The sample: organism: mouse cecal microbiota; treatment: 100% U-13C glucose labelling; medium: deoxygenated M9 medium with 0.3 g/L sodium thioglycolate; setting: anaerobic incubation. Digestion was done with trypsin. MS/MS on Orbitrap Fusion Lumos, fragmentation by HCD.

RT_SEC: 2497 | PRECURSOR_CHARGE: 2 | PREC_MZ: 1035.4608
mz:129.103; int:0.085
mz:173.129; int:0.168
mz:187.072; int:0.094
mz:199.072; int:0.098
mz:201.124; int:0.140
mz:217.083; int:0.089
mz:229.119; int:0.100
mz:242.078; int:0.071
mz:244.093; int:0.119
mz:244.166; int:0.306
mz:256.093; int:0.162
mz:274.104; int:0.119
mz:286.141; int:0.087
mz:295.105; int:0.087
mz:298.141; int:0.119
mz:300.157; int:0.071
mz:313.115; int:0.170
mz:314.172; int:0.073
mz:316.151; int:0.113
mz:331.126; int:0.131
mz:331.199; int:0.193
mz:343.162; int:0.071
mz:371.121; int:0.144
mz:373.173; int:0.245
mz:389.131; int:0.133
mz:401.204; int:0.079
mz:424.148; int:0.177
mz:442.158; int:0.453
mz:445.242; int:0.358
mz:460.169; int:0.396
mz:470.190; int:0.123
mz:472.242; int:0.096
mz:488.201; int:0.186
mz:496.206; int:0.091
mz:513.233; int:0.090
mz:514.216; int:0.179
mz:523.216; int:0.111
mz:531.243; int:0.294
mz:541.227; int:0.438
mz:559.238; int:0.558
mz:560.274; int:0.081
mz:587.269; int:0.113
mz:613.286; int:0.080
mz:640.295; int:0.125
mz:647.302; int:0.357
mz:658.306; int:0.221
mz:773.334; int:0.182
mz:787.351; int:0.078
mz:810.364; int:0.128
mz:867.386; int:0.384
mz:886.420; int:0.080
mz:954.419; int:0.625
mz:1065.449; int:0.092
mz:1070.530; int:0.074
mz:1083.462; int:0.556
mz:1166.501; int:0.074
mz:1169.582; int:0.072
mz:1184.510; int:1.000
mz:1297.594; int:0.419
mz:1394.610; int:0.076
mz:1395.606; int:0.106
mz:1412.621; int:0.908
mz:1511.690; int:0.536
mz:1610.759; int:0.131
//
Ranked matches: {"ADGSEVVDLTESGYSDNSPK": "99%"}
Modifications: none; Theoretical neutral mass: 2068.9073 Da; Precursor error: -0.1 ppm; Intensity explained: 83%; Cleavages seen: 17 of 19; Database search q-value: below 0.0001
Ions assigned: 129.103: y1-H2O | 187.072: b2 | 199.072: int(SE-H2O) | 201.124: int(EV-CO) | 217.083: int(SE) | 229.119: int(EV) | 244.093: b3 | 244.166: y2 | 256.093: int(GSE-H2O) | 274.104: int(GSE) | 298.141: int(SEV-H2O) | 313.115: b4-H2O | 314.172: y3-NH3 | 316.151: int(SEV) | 331.126: b4 | 331.199: y3 | 373.173: int(GSEV) | 389.131: int(DGSE) | 442.158: b5-H2O | 445.242: y4 | 460.169: b5 | 531.243: a6 | 541.227: b6-H2O | 559.238: b6 | 560.274: y5 | 640.295: b7-H2O | 647.302: y6 | 658.306: b7 | 773.334: b8 | 810.364: y7 | 867.386: y8 | 886.420: b9 | 954.419: y9 | 1065.449: y10-H2O | 1083.462: y10 | 1166.501: y11-H2O | 1184.510: y11 | 1297.594: y12 | 1394.610: y13-H2O | 1395.606: y13-NH3 | 1412.621: y13 | 1511.690: y14 | 1610.759: y15